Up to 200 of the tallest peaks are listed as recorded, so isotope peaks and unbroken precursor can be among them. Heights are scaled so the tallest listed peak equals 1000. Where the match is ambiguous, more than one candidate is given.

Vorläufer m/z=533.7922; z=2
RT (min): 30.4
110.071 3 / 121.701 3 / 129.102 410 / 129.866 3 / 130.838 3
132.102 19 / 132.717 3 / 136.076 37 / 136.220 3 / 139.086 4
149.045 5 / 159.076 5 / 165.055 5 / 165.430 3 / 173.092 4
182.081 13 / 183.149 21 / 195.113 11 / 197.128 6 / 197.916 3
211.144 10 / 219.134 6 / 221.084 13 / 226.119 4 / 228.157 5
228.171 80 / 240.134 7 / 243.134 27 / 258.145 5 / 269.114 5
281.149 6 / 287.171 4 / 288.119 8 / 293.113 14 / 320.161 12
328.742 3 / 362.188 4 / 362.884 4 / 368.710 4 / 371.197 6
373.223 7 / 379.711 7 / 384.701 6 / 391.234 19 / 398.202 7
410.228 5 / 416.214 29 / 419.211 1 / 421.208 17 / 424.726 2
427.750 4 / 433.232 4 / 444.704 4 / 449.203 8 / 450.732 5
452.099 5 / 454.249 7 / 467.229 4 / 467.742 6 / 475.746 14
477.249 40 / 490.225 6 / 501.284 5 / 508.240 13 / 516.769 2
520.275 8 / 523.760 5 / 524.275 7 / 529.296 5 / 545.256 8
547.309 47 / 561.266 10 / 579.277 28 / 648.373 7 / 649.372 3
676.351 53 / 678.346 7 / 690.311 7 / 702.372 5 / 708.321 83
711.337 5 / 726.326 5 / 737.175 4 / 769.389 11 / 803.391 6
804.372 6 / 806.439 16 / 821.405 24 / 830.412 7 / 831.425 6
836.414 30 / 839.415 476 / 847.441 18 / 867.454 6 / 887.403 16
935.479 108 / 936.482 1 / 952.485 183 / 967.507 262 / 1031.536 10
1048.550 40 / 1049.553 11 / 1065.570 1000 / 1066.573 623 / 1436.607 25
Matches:
#1 VKYEKSAEL | 99%
Mods: none | Calculated mass: 1065.5706 Da | Precursor error: -0.7 ppm | Protein: Uncharacterized protein KIAA1671 (KIAA1671, Q9BY89) | Protein positions: 524-532 | Organism: Homo sapiens
Matched peaks:
y1+ 132.10
y4+ 419.21
y5+ 547.31
y6+ 676.35
y7+ 839.42
y8+ 967.51
b2+ 228.17
b3+ 391.23
b4+ 520.28
b5+ 648.37
b7+ 806.44
b8+ 935.48
y2-H2O+ 243.13
y5-H2O+ 529.30
y7-H2O+ 821.41
y8-NH3++ 475.75
b2-NH3+ 211.14
b3-H2O+ 373.22
p+ 1066.57
internal KSA 287.17
internal SAE 288.12
internal EKSA 416.21
internal KYE 421.21
internal YEKS 508.24
immonium Y 136.08
b5+ iso1 649.37
b8+ iso1 936.48

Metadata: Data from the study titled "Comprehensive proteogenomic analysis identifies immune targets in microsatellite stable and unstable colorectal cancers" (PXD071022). Derived from Homo sapiens. Conditions of this sample: material: primary tumor tissue (colon); clinical group: colorectal adenocarcinoma; extract: HLA class I peptides (W6/32 immunoprecipitation). The peptides under study were measured in the absence of a protease digestion step. The mass spectrometer was Orbitrap Ascend.